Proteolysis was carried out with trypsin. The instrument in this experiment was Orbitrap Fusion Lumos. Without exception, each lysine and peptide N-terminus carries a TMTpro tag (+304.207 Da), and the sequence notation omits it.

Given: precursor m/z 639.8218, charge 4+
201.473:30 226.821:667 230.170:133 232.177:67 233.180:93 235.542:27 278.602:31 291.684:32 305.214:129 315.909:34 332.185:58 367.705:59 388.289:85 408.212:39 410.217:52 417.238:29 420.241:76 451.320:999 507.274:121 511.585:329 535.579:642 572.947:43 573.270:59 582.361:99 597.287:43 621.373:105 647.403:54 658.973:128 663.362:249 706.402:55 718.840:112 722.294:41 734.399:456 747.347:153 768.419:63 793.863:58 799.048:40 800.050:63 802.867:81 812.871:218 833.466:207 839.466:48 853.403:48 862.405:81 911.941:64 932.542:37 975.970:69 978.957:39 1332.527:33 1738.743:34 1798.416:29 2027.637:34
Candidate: DSVGAVVMGPYADLAEGMK with a calcium ion in place of two protons (+37.947 Da); the site is not settled
Confidence in the match: very likely, 90%
Explained peaks:
y2²⁺	291.684
tag ion	305.214
b1	420.241
y1	451.320
b2	507.274
y2	582.361
y3-H2O	621.373
b4	663.362
a5	706.402
y10²⁺	718.840
b5	734.399
y11²⁺	747.347
y4	768.419
y12²⁺	812.871
b6	833.466
y5	839.466
y13-H2O²⁺	853.403
y13²⁺	862.405
y14²⁺	911.941
b7	932.542
y16²⁺	975.970